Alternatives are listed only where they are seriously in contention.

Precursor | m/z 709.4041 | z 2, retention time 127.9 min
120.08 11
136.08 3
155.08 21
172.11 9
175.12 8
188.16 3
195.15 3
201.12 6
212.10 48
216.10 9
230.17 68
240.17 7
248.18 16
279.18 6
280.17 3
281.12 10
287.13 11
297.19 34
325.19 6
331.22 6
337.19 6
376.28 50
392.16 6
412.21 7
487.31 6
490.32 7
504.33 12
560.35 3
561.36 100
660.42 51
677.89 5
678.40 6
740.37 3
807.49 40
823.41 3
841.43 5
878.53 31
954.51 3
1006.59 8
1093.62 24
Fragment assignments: {"376.28": "y1", "504.33": "y2", "561.36": "y3", "660.42": "y4", "807.49": "y5", "878.53": "y6", "1006.59": "y7", "1093.62": "y8", "155.08": "b2", "212.10": "b3", "325.19": "b4", "412.21": "b5", "487.31": "y2-NH3", "740.37": "b8-H2O", "297.19": "a4", "201.12": "internal-LS", "216.10": "internal-SQ", "287.13": "internal-SQA", "120.08": "imm. F", "230.17": "cleaved tag"}
Candidates:
1. GPGLSQAFVGQK(tmt) (almost certain)
Molecular formula: C61[13C]4H105N16[15N]O18
Calculated monoisotopic mass: 1416.7928 Da
Mass error: +0.6 ppm
Explained intensity: 82%
Cleavages seen: 10 of 11
Protein match: Filamin-C (FLNC, Q14315)
Location: 2642-2653
Organism: Homo sapiens
Precursor neutral mass: 1416.794 Da
Order not fixed by the main ion series: G1-P2

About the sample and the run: The sample under study is from Homo sapiens. Protease for the digest: trypsin. Measured on Q Exactive (HCD).